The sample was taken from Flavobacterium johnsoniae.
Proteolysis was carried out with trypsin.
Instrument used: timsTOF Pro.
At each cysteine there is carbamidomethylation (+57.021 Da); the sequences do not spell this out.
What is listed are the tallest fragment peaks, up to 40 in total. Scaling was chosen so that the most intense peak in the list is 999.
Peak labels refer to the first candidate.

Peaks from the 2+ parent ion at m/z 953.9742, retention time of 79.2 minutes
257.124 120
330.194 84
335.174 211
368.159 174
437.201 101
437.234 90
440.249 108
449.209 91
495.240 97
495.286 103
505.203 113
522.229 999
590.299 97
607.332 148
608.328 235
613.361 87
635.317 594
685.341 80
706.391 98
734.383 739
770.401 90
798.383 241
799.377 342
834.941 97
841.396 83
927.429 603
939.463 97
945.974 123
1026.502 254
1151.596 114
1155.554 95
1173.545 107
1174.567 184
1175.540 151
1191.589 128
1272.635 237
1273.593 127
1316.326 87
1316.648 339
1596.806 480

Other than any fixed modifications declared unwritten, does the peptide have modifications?
Yes, the peptide bears cyclisation to pyroglutamate on the N-terminus.

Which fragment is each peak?
y_3 +MGK: 335.17
y_8: 798.38
y_9 +E: 927.43
y_10 +V: 1026.50
y_11 +F: 1173.55
y_12 +V: 1272.64
y_15++ +PGL: 770.40
y_16 +G: 1596.81
b_4: 368.16
b_6 +PG: 522.23
b_7 +L: 635.32
b_8 +V: 734.38
y_11-H2O: 1155.55
b_6-NH3: 505.20
a_8: 706.39
QAG internal: 257.12

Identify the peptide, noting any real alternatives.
{"[-17.0265]-QQAGPGLVFVEGGTFTMGK": 0.99}